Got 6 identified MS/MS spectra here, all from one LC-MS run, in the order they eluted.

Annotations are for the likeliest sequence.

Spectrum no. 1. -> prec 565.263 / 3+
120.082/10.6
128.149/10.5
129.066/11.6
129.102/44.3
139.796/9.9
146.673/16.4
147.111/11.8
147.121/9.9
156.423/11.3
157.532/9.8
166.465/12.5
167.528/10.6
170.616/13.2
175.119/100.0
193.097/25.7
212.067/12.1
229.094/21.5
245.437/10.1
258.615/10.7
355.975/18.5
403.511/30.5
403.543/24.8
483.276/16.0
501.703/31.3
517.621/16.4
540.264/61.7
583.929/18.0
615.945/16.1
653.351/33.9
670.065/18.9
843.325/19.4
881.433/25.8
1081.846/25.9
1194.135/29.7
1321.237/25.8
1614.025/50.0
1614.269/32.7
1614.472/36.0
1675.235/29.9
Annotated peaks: 175.119: y1 | 540.264: y4 | 653.351: y5 | 881.433: y7 | 129.066: b2
ID: GALNNDNNNNLNNHR
ID confidence: 90%
Alternatives: n/a
Mods: none; Intensity explained: 25%; Protein's organism: Schistosoma mansoni; Stretches of unproven order: G1-A2, L3-N8, N12-H14

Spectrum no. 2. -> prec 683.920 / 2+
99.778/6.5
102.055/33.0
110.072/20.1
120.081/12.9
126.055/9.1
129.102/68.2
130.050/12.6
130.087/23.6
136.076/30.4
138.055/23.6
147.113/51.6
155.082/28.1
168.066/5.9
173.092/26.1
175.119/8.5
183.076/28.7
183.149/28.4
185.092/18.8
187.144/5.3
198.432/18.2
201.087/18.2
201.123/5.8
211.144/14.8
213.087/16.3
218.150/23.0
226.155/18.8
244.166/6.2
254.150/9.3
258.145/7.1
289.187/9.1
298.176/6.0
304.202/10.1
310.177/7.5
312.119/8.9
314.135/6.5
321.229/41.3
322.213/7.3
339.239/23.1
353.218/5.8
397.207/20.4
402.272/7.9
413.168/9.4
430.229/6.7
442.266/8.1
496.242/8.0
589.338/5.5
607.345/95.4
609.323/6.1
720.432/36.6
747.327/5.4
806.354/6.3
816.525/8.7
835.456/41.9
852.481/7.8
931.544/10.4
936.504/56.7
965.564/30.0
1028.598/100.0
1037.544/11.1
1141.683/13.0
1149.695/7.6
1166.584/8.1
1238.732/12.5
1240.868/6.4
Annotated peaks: 147.113: y1 | 218.150: y2 | 289.187: y3 | 402.272: y4 | 816.525: y8 | 931.544: y9 | 1028.598: y10 | 1141.683: y11 | 1238.732: y12 | 226.155: b2 | 339.239: b3 | 852.481: b8 | 965.564: b9 | 1149.695: b11 | 129.102: y1-H2O | 130.087: y1-NH3 | 201.123: y2-NH3 | 321.229: b3-H2O | 322.213: b3-NH3 | 835.456: b8-NH3 | 314.135: internal PDT
ID: KPLPDTVTILAAK
ID confidence: 99%
Alternatives: n/a
Mods: none; Intensity explained: 42%; Protein's organism: Schistosoma mansoni; Stretches of unproven order: T6-T8
Likely interfering peptide: EAETTDLPLSYK (2+, m/z 683.84): 201.087: b2 | 310.177: y2 | 397.207: y3 | 607.345: y5 | 720.432: y6 | 936.504: y8

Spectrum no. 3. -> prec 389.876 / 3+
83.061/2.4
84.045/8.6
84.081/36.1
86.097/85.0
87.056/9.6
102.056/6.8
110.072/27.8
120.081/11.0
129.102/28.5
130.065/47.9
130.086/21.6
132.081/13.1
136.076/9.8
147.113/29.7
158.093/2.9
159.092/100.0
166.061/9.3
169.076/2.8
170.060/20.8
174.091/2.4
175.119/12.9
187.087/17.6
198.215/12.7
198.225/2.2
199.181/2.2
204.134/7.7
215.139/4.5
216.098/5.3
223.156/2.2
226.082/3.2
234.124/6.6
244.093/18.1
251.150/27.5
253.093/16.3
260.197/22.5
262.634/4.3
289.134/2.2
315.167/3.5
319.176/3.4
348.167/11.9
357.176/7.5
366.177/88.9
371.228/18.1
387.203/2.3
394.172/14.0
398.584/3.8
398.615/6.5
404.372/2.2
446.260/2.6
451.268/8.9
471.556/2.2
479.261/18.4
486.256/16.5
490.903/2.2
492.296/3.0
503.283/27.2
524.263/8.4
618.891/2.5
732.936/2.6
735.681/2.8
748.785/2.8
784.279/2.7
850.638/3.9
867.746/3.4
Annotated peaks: 147.113: y1 | 260.197: y2 | 503.283: y4 | 251.150: b2 | 366.177: b3 | 479.261: b4 | 129.102: y1-H2O | 130.086: y1-NH3 | 371.228: y3-H2O | 486.256: y4-NH3 | 348.167: b3-H2O | 223.156: a2 | 451.268: a4 | 216.098: internal NE-CO | 226.082: internal NE-H2O | 244.093: internal NE | 253.093: internal HD | 357.176: internal NEL | 84.045: imm. E-H2O | 84.081: imm. K-NH3 | 86.097: imm. L/I | 87.056: imm. N | 102.056: imm. E | 110.072: imm. H | 159.092: imm. W
ID: IHDLWNELK
ID confidence: 99%
Alternatives: n/a
Mods: none; Intensity explained: 71%; Protein's organism: Schistosoma mansoni; Stretches of unproven order: I1-H2, N6-E7

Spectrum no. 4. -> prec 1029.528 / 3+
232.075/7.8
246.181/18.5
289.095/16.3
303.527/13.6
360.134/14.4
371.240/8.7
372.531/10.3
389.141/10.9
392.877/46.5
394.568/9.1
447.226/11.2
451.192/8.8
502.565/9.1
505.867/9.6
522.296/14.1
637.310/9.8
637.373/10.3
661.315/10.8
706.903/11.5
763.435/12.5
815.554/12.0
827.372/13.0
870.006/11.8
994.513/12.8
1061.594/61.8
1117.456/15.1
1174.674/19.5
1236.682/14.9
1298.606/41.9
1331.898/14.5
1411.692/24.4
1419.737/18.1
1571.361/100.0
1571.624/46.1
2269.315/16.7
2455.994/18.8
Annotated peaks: 246.181: y2 | 522.296: y4 | 763.435: y7 | 1061.594: y10 | 1174.674: y11 | 232.075: b2 | 289.095: b3 | 360.134: b4 | 1298.606: b12 | 1411.692: b13 | 1419.737: y26-NH3²⁺ | 447.226: internal GLFE
ID: AC(cam)GATIVNRPEEIKEEDIGIQAGLFEVK
ID confidence: 90%
Alternatives: n/a
Mods: carbamidomethylation on C2; Intensity explained: 37%; Protein's organism: Schistosoma mansoni; Stretches of unproven order: A1-C2, T5-E12, K14-D17, G19-Q21, A22-L24, F25-E26, V27-K28

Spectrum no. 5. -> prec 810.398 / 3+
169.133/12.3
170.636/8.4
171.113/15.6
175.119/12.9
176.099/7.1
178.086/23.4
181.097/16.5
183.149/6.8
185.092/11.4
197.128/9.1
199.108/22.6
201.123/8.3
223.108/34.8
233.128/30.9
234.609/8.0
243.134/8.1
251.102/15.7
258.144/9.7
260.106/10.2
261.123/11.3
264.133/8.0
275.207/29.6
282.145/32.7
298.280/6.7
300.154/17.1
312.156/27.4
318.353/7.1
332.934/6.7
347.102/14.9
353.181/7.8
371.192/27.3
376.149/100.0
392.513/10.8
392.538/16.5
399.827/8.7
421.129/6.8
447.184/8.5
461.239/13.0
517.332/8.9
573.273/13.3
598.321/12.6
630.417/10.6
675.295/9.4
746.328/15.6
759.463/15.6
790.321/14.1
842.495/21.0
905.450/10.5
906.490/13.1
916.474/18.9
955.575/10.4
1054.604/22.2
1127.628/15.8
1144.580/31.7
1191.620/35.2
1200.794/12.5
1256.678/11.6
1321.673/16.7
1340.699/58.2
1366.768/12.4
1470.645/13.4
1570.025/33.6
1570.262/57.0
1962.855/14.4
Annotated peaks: 275.207: y2 | 517.332: y4 | 630.417: y5 | 759.463: y6 | 906.490: y7 | 1191.620: y10 | 251.102: b2 | 842.495: y7-CH4SO | 955.575: y8-CH4SO | 1127.628: y10-CH4SO | 223.108: a2
ID: YSPTTAPYDIEGDIM(ox)ELLEKK
ID confidence: 90%
Alternatives: n/a
Mods: oxidation on M15; Intensity explained: 18%; Stretches of unproven order: Y1-S2, P3-E11, G12-I14, L18-E19

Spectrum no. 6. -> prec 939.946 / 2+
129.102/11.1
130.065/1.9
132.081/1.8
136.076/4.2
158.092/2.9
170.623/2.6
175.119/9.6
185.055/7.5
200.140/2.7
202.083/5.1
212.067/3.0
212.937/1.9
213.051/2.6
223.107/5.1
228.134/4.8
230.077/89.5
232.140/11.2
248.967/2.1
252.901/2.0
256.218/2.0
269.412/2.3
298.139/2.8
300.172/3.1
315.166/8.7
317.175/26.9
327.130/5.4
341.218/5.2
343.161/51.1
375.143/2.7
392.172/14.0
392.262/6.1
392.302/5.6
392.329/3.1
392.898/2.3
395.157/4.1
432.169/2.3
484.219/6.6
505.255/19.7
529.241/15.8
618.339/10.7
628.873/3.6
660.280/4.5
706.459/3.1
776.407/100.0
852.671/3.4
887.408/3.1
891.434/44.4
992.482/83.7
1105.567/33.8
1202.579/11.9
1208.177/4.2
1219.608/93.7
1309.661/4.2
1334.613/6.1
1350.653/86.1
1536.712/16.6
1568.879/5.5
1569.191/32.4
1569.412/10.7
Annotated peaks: 175.119: y1 | 232.140: y2 | 392.172: y3 | 505.255: y4 | 618.339: y5 | 776.407: y7 | 891.434: y8 | 992.482: y9 | 1105.567: y10 | 1219.608: y11 | 1350.653: y12 | 230.077: b2 | 343.161: b3 | 529.241: b4 | 660.280: b5 | 887.408: b7 | 158.092: y1-NH3 | 375.143: y3-NH3 | 1202.579: y11-NH3 | 212.067: b2-H2O | 213.051: b2-NH3 | 202.083: a2 | 315.166: a3 | 200.140: internal NL-CO | 228.134: internal NL | 300.172: internal LW | 432.169: internal WMN
ID: DNLWMNLTDGTILC(cam)GR
ID confidence: 99%
Alternatives: n/a
Mods: carbamidomethylation on C14; Intensity explained: 78%; Protein's organism: Schistosoma mansoni; Stretches of unproven order: D1-N2, G10-T11

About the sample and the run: The sample material stems from Schistosoma mansoni. Experimental condition: material: esophageal fragment; time: adult, 45 days after mouse infection. The proteins had been digested by trypsin.